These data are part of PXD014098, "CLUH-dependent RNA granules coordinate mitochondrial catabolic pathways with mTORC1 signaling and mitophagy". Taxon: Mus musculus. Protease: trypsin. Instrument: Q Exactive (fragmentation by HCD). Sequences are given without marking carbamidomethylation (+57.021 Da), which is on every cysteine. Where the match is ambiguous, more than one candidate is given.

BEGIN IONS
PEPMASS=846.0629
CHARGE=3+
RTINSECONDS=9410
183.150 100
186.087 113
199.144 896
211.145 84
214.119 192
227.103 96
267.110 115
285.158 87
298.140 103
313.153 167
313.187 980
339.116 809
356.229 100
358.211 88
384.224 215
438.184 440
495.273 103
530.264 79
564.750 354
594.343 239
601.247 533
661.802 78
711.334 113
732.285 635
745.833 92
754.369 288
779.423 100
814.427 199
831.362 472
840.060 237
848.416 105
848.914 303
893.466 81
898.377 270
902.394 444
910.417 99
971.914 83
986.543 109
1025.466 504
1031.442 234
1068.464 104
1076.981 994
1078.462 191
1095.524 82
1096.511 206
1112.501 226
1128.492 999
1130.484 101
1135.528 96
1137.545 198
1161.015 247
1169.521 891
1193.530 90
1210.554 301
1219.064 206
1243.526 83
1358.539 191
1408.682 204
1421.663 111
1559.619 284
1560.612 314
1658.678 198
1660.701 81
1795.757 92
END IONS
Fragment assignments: int. NA at 186.087 | b2 at 199.144 | int. PI at 211.145 | int. VN at 214.119 | int. PE at 227.103 | int. PEA at 298.140 | b3 at 313.187 | a4 at 356.229 | int. PIF at 358.211 | b4 at 384.224 | y9^2 at 564.750 | y6 at 831.362 | prec-H2O^3 at 840.060 | y15^2 at 898.377 | y7 at 902.394 | y16^2 at 971.914 | y8 at 1031.442 | y18-NH3^2 at 1068.464 | y18^2 at 1076.981 | y19^2 at 1112.501 | y9 at 1128.492 | y20-NH3^2 at 1161.015 | y20^2 at 1169.521 | y21-NH3^2 at 1210.554 | y21^2 at 1219.064 | y10 at 1243.526 | y11 at 1358.539 | b13 at 1408.682 | y13 at 1559.619 | y13 iso1 at 1560.612 | y14 at 1658.678 | y15 at 1795.757
Ranked matches:
1) VVNAPIFHVNSDDPEAVM(diox)YVCK (fairly high)
PTMs: dioxidation on M18
Calculated mass: 2535.1774 Da
Precursor mass error: -4.1 ppm
Matched intensity: 61%
Bond coverage: 14 of 21
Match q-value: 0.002
Protein's organism: Mus musculus
Neutral mass: 2535.167 Da
Order not shown by the fragments: P5-I6, N10-S11, V17-K22